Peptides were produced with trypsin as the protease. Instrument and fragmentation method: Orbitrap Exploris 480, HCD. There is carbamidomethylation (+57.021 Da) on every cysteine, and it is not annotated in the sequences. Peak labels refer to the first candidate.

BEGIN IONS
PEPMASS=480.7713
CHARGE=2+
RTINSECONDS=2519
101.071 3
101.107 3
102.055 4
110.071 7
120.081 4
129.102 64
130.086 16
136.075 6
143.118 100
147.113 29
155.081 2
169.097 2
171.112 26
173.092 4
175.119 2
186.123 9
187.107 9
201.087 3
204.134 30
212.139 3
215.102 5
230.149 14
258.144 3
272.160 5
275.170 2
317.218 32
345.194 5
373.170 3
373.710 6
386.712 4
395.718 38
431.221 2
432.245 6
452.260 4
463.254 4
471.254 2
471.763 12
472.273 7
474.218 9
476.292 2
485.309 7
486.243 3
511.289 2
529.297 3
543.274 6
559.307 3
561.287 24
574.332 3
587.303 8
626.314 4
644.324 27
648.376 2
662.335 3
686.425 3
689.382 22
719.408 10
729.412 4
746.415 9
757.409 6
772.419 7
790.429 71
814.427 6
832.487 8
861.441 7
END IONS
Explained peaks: 143.118 = a2 | 790.429 = y7 | 129.102 = y1-H2O | 395.718 = y7 2+ | 317.218 = y3 | 204.134 = y2 | 147.113 = y1 | 644.324 = b6 | 171.112 = b2 | 561.287 = y5 | 689.382 = y6 | 130.086 = y1-NH3 | 230.149 = int. TK | 471.763 = precursor-H2O 2+ | 474.218 = int. TKED | 186.123 = y2-H2O | 187.107 = y2-NH3 | 472.273 = int. ITKE | 772.419 = y7-H2O | 757.409 = b7 | 432.245 = y4 | 543.274 = y5-H2O | 814.427 = b8 | 272.160 = b3 | 345.194 = y6 2+ | 386.712 = y7-H2O 2+ | 452.260 = y8 2+ | 626.314 = b6-H2O | 102.055 = E immonium | 729.412 = a7 | 529.297 = b5 | 101.107 = K immonium | 212.139 = int. TK-H2O | 258.144 = int. KE | 373.170 = int. KED | 511.289 = b5-H2O
Candidate: GITKEDIGK (99%)
Modified residues: none
Precursor error: -0.7 ppm
Intensity explained: 83%
Termini: one end was not made by the enzyme